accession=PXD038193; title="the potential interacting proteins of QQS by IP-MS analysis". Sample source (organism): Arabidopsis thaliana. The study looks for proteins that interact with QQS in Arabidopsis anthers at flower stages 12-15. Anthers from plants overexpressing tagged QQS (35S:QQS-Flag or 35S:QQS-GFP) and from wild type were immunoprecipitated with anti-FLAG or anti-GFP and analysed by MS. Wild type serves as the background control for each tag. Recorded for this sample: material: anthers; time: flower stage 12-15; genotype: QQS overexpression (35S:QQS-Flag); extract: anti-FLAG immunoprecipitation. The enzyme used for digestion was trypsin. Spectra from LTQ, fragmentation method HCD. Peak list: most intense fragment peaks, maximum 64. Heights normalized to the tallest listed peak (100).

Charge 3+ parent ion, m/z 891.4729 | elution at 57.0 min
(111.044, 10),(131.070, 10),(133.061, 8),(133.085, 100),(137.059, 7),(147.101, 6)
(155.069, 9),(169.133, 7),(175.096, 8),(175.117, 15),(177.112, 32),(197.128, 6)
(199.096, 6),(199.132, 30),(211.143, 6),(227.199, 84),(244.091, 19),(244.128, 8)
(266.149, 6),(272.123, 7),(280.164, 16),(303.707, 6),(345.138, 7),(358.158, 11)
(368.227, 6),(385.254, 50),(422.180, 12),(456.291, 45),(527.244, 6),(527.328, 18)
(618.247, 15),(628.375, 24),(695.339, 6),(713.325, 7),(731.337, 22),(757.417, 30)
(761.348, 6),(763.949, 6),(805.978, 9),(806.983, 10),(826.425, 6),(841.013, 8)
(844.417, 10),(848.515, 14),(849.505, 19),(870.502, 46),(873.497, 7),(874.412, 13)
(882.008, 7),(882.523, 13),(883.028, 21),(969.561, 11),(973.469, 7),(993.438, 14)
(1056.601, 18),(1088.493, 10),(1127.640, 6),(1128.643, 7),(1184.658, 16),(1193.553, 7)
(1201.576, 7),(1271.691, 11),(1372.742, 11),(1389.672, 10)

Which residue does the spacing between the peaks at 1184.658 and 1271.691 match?
The separation is 87.033, consistent with serine (S) at residue mass 87.032.

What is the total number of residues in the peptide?
The peptide is 25 residues long.

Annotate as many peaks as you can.
175.117 -> y1, 385.254 -> y3, 456.291 -> y4, 527.328 -> y5, 628.375 -> y6, 757.417 -> y7, 870.502 -> y8, 969.561 -> y9, 1056.601 -> y10, 1127.640 -> y11, 1184.658 -> y12, 1271.691 -> y13, 1372.742 -> y14, 244.091 -> b2, 345.138 -> b3, 618.247 -> b5, 731.337 -> b6, 844.417 -> b7, 973.469 -> b8, 1088.493 -> b9, 1201.576 -> b10, 368.227 -> y3-NH3, 713.325 -> b6-H2O, 211.143 -> internal PL, 244.128 -> internal TAA, 358.158 -> internal IED, 1128.643 -> y11 isotope

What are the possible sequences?
DQTC[Carbamidomethyl]LIIEDLVTSGASVLETAAPLR, fairly high, 90%

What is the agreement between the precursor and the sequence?
Taking 891.4652 as the calculated m/z, the error equals +8.6 ppm.

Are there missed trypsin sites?
No missed sites.

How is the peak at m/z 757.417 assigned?
Ion: y7. m/z: 757.417. Corresponds to the last 7 residues (ETAAPLR), charge 1+.